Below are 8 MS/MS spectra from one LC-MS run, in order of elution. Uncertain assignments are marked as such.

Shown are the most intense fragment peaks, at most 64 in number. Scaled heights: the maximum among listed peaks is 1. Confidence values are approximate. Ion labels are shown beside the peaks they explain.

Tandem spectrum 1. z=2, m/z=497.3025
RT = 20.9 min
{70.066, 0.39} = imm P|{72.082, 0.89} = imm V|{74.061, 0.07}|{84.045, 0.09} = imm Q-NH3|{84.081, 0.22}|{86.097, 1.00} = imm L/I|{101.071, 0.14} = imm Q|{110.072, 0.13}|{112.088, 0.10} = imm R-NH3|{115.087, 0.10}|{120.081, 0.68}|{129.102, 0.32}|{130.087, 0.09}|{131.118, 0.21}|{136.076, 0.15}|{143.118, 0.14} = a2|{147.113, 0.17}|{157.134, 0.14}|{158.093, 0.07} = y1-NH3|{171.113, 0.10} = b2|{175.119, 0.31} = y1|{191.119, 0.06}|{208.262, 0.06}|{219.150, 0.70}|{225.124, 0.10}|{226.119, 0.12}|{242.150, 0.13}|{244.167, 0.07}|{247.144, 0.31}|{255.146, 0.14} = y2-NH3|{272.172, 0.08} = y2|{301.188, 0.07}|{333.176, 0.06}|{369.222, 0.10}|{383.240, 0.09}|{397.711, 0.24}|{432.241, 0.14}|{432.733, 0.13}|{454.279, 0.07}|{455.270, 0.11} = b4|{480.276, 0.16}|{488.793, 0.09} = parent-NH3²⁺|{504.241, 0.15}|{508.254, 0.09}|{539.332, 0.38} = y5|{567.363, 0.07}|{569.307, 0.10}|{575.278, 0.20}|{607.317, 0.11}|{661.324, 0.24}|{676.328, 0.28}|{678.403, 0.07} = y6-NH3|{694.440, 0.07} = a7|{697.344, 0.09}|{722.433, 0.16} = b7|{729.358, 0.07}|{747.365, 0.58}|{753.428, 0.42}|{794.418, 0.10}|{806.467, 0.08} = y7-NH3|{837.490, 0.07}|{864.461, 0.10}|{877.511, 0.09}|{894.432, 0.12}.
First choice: VAQRPGLPR
P(correct): 60%
Measured neutral mass: 992.590 Da
Probably mixed in: LQGEIAHVK [z=2] - 147.11 -> y1, 242.15 -> b2, 383.24 -> y3, 454.28 -> y4, 567.36 -> y5, 753.43 -> y7

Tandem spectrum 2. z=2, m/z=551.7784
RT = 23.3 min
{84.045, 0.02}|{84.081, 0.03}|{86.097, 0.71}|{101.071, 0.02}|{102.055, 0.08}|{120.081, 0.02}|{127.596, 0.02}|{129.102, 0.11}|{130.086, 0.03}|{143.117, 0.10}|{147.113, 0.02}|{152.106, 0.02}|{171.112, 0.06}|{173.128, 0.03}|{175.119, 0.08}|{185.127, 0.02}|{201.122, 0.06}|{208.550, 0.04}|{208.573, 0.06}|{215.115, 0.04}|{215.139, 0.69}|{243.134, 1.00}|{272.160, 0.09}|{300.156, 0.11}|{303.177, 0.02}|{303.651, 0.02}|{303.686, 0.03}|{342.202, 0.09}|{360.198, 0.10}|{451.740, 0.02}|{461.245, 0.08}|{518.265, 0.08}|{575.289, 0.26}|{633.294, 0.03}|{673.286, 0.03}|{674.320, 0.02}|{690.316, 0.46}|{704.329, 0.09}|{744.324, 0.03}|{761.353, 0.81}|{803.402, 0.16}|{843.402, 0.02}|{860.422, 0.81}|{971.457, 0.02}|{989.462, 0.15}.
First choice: no reliable match
Measured neutral mass: 1101.542 Da

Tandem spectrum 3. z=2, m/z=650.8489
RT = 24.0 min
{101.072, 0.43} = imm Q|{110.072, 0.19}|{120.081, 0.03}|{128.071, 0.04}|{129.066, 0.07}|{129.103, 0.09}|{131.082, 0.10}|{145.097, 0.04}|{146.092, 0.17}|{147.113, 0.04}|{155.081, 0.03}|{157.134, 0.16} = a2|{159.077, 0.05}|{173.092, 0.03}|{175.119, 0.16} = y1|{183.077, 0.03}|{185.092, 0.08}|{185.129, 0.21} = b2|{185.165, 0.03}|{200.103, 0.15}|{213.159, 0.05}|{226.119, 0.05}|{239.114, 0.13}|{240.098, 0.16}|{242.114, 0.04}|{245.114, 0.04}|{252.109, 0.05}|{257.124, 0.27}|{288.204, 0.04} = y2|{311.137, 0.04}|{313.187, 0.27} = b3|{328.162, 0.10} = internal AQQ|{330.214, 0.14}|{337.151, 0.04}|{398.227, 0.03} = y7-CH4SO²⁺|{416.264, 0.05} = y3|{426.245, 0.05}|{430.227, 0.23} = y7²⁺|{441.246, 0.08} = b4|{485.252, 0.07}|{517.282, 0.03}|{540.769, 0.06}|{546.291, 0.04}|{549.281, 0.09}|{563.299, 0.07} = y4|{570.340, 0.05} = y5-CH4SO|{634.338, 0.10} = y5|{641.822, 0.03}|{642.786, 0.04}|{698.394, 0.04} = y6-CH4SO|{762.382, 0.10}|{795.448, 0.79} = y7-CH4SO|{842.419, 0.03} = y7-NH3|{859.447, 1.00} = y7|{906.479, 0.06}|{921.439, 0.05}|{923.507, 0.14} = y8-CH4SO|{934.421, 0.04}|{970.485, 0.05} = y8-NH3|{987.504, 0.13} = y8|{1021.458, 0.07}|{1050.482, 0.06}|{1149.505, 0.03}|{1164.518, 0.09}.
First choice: LAQQPQAM(+15.99)QLR with an M+1 precursor
P(correct): 90%
Chemical formula: C54H94N18O17S | Measured neutral mass: 1299.683 Da (M+1 peak) | Order taken from the database: L1-A2, P5-Q6

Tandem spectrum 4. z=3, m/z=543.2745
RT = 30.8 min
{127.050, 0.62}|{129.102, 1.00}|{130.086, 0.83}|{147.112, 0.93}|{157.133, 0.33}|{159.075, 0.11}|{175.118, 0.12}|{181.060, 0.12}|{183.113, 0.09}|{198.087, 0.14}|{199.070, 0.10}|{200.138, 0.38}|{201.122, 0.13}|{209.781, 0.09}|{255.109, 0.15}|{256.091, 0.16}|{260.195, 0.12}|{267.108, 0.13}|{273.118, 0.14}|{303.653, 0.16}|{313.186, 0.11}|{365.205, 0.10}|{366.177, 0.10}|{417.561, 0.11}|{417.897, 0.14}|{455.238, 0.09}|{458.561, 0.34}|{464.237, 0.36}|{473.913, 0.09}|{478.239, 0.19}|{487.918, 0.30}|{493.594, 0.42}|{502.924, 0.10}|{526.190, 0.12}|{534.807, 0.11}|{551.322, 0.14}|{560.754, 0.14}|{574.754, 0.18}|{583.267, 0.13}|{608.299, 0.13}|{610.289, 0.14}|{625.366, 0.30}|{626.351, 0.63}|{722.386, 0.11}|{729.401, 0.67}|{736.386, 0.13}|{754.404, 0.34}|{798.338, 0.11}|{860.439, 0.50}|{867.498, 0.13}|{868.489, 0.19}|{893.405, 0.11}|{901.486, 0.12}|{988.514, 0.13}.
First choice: no confident match
Measured neutral mass: 1626.802 Da

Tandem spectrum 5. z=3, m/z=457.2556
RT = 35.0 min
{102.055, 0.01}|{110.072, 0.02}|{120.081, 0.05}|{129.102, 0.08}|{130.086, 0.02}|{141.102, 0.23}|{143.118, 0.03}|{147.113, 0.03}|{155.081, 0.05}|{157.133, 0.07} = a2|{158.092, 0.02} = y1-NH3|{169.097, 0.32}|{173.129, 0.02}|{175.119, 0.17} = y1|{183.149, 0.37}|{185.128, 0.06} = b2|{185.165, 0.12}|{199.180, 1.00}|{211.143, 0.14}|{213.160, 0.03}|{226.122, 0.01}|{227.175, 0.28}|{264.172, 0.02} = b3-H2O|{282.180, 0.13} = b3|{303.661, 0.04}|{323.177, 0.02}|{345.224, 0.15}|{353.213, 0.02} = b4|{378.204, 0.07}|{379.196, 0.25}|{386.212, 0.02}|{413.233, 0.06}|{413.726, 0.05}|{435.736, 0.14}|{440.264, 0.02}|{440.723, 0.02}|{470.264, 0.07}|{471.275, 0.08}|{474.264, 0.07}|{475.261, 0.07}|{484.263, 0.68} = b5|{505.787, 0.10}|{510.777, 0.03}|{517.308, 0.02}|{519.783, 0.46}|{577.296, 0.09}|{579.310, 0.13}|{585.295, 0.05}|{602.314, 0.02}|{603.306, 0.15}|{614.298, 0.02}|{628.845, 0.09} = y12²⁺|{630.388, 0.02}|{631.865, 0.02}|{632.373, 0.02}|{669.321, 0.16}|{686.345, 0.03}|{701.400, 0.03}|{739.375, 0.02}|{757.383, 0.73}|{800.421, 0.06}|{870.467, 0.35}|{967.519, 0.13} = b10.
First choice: LAPAMDLAALLDR
P(correct): 25%
Measured neutral mass: 1368.745 Da

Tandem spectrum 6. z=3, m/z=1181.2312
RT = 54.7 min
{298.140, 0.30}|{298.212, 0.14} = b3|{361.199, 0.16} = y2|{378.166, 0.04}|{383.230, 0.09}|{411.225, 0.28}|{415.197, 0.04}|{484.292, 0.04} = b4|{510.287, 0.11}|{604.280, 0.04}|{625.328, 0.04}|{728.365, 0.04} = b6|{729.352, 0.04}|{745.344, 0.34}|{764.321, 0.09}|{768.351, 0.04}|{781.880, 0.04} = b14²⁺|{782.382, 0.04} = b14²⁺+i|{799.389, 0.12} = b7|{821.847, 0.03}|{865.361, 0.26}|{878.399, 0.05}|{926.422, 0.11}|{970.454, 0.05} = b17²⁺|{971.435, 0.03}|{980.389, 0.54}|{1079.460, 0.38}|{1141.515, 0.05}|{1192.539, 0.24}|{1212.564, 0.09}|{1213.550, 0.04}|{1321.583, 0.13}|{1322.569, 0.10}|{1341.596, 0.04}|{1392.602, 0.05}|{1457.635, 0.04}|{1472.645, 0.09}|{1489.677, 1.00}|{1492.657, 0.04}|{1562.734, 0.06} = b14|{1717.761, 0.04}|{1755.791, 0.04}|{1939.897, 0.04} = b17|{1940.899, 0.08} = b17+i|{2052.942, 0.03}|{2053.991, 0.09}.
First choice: AIIWDEASQGTKFDYVDIPAELAETC(+57.02)KEWR
P(correct): 60%
Measured neutral mass: 3540.672 Da

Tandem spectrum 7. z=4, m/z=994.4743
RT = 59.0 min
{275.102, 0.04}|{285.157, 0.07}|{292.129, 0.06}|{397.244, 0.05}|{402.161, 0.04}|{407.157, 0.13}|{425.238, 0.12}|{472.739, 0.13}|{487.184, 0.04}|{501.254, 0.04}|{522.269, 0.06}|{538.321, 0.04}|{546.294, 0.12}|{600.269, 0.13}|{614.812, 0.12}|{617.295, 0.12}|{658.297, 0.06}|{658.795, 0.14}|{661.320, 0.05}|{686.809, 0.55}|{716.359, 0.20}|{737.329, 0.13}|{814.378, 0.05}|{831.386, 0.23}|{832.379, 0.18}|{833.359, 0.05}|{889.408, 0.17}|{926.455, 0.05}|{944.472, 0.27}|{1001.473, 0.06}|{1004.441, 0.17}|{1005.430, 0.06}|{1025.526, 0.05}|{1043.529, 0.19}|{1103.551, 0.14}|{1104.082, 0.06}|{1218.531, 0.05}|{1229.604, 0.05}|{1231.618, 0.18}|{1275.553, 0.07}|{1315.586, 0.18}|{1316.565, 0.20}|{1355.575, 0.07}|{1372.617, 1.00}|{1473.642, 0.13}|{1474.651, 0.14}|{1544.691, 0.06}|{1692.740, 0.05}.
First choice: not identified
Measured neutral mass: 3973.868 Da

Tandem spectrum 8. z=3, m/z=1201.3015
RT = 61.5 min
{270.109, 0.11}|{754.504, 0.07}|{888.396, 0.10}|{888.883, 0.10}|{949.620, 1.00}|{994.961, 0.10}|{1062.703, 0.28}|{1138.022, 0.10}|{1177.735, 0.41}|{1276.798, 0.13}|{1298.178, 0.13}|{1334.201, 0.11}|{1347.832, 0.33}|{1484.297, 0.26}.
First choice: none found
Measured neutral mass: 3600.883 Da

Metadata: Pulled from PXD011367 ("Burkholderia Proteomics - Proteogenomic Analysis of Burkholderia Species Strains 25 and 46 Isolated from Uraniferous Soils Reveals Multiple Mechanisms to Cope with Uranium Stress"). The origin of the sample is Burkholderia sp. H5.7(2011). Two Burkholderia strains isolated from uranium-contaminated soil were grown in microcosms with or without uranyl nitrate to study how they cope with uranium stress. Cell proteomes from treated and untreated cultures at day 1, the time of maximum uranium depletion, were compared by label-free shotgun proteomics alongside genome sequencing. Experimental condition: strain: SRS-46; genome: SAMN08567954; material: cells; treatment: untreated (no uranium); dose: 0 µM uranium; time: 1 day; medium: 4 M medium with 0.04% yeast extract. Digestion enzyme: trypsin. What were the spectra measured on? Q Exactive.